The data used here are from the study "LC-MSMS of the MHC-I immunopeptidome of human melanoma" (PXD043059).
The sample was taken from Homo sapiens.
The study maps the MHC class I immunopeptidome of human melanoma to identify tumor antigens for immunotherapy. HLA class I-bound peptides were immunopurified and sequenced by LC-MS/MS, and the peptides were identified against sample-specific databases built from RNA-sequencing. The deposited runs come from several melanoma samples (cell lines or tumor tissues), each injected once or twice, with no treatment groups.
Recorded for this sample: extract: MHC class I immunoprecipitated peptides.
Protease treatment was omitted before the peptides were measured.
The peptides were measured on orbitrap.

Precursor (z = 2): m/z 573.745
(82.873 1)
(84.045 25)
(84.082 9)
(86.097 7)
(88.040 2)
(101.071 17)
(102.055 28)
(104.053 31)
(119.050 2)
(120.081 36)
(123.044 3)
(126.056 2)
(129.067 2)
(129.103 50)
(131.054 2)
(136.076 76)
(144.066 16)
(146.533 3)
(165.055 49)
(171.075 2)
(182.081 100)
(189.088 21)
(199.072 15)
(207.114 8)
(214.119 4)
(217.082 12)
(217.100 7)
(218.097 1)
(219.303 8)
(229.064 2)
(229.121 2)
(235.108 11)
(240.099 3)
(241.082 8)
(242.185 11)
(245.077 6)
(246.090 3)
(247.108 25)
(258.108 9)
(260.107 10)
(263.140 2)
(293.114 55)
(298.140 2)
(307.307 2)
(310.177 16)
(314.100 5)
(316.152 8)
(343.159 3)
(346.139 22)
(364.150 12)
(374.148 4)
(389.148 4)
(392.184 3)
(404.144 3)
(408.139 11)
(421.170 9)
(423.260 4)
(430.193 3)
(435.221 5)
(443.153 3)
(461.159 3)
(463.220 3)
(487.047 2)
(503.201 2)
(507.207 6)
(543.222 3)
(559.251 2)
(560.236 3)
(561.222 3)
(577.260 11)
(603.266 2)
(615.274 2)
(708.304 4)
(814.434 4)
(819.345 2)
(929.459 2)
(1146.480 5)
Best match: FSEVNMQEY (99%)
Formula: C50H71N11O18S
Monoisotopic mass: 1145.4699 Da
Matched intensity: 66%
Bond coverage: 6 of 8
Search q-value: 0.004
Protein: Nuclear body protein SP140-like protein (SP140L, Q9H930)
Position in protein: 126-134
Taxon: Homo sapiens
Measured neutral mass: 1145.475 Da
Order not fixed by the main ion series: F1-S2, Q7-E8
Peak labels: E-H2O immonium = 84.045, Q immonium = 101.071, E immonium = 102.055, M immonium = 104.053, F immonium = 120.081, Y immonium = 136.076, y_1 = 182.081, internal SE-CO = 189.088, internal SE-H2O = 199.072, a_2 = 207.114, internal VN = 214.119, internal SE = 217.082, b_2-H2O = 217.100, internal NM-CO = 218.097, b_2 = 235.108, internal QE-H2O = 240.099, internal NM = 246.090, internal QE = 258.108, internal MQ = 260.107, y_2-H2O = 293.114, internal SEV-H2O = 298.140, internal SEV = 316.152, internal EVN = 343.159, b_3-H2O = 346.139, b_3 = 364.150, internal NMQ = 374.148, internal MQE = 389.148, y_3-H2O = 421.170, internal SEVN = 430.193, a_4 = 435.221, b_4 = 463.220, b_5-H2O = 559.251, b_5-NH3 = 560.236, b_5 = 577.260, b_6 = 708.304, p = 1146.480